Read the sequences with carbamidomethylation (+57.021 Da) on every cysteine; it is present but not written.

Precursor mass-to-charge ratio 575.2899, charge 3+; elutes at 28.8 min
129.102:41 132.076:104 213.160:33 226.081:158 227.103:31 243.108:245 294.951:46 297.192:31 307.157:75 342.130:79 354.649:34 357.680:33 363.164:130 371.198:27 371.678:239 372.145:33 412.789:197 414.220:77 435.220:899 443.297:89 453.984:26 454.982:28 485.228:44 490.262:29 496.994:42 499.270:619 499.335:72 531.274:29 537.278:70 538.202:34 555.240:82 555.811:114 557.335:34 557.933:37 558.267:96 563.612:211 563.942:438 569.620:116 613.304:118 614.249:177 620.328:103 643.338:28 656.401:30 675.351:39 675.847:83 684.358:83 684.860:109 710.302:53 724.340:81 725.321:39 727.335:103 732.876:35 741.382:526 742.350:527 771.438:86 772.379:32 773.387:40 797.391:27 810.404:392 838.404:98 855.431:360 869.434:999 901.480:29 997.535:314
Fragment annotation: y1-18 (129.102) | b2-17 (226.081) | b2 (243.108) | internal PAK (297.192) | internal PED (342.130) | y4 (443.297) | y9-18(2+) (490.262) | y9(2+) (499.270) | y14(3+) (537.278) | internal PEDVN (555.240) | y10(2+) (555.811) | y5 (557.335) | precursor-17(3+) (569.620) | b5 (614.249) | y11(2+) (620.328) | y6 (656.401) | y12-18(2+) (675.351) | y12-17(2+) (675.847) | y12(2+) (684.358) | y12(2+) M+1 (684.860) | b6-17 (710.302) | b6 (727.335) | y13-17(2+) (732.876) | y13(2+) (741.382) | y7 (771.438) | y9 (997.535)
Suggested sequence: NQNQELPEDVNPAKK (0.99)
Calculated mass: 1722.8537 Da | Precursor mass error: -3.4 ppm | Intensity explained: 37% | Cleavages seen: 10 of 14 | Organism: Homo sapiens | Neutral mass: 1722.848 Da | Order not shown by the fragments: P7-E8, P12-K15

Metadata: The specimen is from Homo sapiens. For digestion, trypsin was used. Fragmentation type: HCD.